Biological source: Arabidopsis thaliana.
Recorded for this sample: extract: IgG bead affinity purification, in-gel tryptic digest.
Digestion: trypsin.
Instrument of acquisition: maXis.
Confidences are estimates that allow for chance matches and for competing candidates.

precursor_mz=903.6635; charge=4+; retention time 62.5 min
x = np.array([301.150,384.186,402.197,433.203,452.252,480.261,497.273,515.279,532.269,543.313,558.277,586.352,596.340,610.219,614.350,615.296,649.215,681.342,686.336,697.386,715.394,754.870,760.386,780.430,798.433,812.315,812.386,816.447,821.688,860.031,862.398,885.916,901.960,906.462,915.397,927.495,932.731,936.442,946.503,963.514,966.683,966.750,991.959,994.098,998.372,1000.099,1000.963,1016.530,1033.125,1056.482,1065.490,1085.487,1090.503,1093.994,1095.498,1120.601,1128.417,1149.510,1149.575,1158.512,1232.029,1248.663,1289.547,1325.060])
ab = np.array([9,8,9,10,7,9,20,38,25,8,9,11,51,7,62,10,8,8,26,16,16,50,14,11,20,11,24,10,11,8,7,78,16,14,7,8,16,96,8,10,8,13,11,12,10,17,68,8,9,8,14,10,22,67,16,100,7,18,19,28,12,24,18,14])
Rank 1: ATGATLVTTFADM[Oxidation]EGEETFDPAHLGSADEVVEER (very high)
PTMs: oxidation on M13 | Monoisotopic mass: 3610.6257 Da | Intensity explained: 72% | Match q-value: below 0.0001 | Measured neutral mass: 3610.625 Da | Stretches of unproven order: A1-A4, P21-L24, G25-D28, E29-V30, E32-R34
Ion assignments: b4 at 301.150 | b5-18 at 384.186 | b5 at 402.197 | y3 at 433.203 | b6-18 at 497.273 | b6 at 515.279 | y4 at 532.269 | a7 at 586.352 | b7-18 at 596.340 | b7 at 614.350 | b8-18 at 697.386 | b8 at 715.394 | y14^2 at 754.870 | y6 at 760.386 | b9-18 at 798.433 | y15^2 at 812.386 | b9 at 816.447 | y22^3 at 821.688 | y23^3 at 860.031 | y16^2 at 885.916 | y25^3 at 932.731 | y17^2 at 936.442 | b10 at 963.514 | y18-18^2 at 991.959 | y27^3 at 1000.099 | y18^2 at 1000.963 | b11-18 at 1016.530 | y28^3 at 1033.125 | y19-18^2 at 1056.482 | y19^2 at 1065.490 | y20-17^2 at 1085.487 | y10 at 1090.503 | y20^2 at 1093.994 | y21-18^2 at 1149.510 | b12 at 1149.575 | y21^2 at 1158.512 | y22^2 at 1232.029 | y23^2 at 1289.547 | y24^2 at 1325.060